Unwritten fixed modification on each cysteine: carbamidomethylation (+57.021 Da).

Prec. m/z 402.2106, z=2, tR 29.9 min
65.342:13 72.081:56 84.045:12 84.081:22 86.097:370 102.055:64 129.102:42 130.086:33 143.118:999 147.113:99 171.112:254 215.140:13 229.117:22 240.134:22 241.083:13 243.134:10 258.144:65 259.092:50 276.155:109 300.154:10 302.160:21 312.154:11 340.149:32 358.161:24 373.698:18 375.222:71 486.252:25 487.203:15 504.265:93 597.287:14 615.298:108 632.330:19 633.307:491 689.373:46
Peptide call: GLEQ[+0.9840]VEK
Reliability: very high, 99%
Not ruled out: nothing close
Modifications: deamidation on Q4; Theoretical neutral mass: 802.4072 Da; Precursor mass error: -0.7 ppm; Intensity explained: 96%; Bond coverage: 6 of 6; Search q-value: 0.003; Measured neutral mass: 802.407 Da; Order not fixed by the main ion series: none
Assignments: 72.081 (V immonium), 84.045 (E-H2O immonium), 84.081 (K-NH3 immonium), 86.097 (L/I immonium), 102.055 (E immonium), 129.102 (y1-H2O), 130.086 (y1-NH3), 143.118 (a2), 147.113 (y1), 171.112 (b2), 215.140 (internal LE-CO), 229.117 (internal Q[+0.9840]V), 241.083 (internal EQ[+0.9840]-H2O), 243.134 (internal LE), 258.144 (y2-H2O), 259.092 (internal EQ[+0.9840]), 276.155 (y2), 300.154 (b3), 340.149 (internal EQ[+0.9840]V-H2O), 358.161 (internal EQ[+0.9840]V), 373.698 (y6++), 375.222 (y3), 486.252 (y4-H2O), 487.203 (internal EQ[+0.9840]VE), 504.265 (y4), 615.298 (y5-H2O), 633.307 (y5)

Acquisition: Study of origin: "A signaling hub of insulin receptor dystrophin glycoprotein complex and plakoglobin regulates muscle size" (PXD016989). Source species: Mus musculus. The sample: extract: anion exchange (Resource Q) protein complex fraction, SDS-PAGE lane in-gel digest. Protease: trypsin. Run on Q Exactive, fragmented with HCD.